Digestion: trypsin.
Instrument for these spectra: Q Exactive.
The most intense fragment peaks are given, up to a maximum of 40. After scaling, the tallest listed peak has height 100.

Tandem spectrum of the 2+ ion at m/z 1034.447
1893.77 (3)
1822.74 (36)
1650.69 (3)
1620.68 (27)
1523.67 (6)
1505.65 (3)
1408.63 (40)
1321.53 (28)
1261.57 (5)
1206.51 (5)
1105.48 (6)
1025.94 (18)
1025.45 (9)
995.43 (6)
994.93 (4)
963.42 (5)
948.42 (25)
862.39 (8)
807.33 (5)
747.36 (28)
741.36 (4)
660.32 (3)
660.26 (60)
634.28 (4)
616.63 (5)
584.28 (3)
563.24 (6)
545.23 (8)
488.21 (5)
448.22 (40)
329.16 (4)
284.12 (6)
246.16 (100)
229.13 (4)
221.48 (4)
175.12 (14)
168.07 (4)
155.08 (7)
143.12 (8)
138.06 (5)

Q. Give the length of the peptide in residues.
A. Number of residues: 19.

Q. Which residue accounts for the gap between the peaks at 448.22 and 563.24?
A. The spacing comes out at 115.02. That corresponds to aspartate (D), residue mass 115.03.

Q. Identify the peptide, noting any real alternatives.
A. GDRSEDFGVNEDLADSDAR
Reliability: very strong

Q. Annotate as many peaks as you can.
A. 175.12 (y1) | 229.13 (y2-17) | 246.16 (y2) | 329.16 (b3) | 448.22 (y4) | 488.21 (int DRSE) | 545.23 (b5) | 563.24 (y5) | 634.28 (y6) | 660.26 (b6) | 747.36 (y7) | 807.33 (b7) | 862.39 (y8) | 948.42 (y17^2) | 963.42 (b9) | 1025.45 (parent-18^2) | 1025.94 (parent-17^2) | 1105.48 (y10) | 1206.51 (b11) | 1261.57 (y12) | 1321.53 (b12) | 1408.63 (y13) | 1505.65 (b14) | 1523.67 (y14) | 1620.68 (b15) | 1822.74 (b17) | 1893.77 (b18)

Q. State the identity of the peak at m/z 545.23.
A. What appears at m/z 545.23 is b5, namely the first 5 residues (GDRSE), charge 1+.

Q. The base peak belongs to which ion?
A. m/z 246.16 = y2; the last 2 residues (AR), charge 1+.

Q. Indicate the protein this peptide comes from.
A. Annexin A1 (ANXA1, P04083), residues 186 to 204.

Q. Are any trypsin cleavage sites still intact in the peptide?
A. Yes; the enzyme missed 1, after R3.